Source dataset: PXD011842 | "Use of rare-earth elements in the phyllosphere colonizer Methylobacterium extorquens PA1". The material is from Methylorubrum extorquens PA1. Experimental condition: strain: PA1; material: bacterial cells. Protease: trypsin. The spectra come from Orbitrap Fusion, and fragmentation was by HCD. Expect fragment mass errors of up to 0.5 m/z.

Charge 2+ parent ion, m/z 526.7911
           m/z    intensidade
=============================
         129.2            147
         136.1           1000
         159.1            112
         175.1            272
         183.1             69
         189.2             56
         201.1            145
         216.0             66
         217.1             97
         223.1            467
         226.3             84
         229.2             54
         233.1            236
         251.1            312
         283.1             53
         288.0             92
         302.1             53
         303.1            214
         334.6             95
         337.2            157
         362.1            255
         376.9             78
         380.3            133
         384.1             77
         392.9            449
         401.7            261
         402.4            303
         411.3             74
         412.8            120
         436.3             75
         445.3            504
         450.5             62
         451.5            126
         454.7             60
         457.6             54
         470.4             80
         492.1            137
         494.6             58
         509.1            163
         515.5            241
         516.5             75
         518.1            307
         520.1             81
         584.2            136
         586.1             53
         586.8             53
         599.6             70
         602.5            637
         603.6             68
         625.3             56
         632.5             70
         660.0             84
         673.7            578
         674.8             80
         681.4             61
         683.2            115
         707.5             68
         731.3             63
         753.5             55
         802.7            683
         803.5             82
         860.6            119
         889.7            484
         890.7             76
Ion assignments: 802.7 y7, 602.5 y5, 673.7 y6, 445.3 y8++, 889.7 y8, 223.1 a2, 251.1 b2, 518.1 parent-H2O++, 402.4 y3, 175.1 y1, 362.1 b3-H2O, 515.5 y4, 233.1 b2-H2O, 303.1 y2, 380.3 b3, 451.5 b4, 860.6 b8-H2O, 803.5 y7 M+1, 674.8 y6 M+1, 890.7 y8 M+1, 516.5 y4 M+1, 603.6 y5 M+1
Peptide matches:
1. YSEASLVKR (secure)
Formula: C46H77N13O15
Explained intensity: 56%
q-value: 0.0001
From protein: DNA topoisomerase 1 (topA, A0AAX3WAC4)
Residues: 470-478
Taxon: Methylorubrum extorquens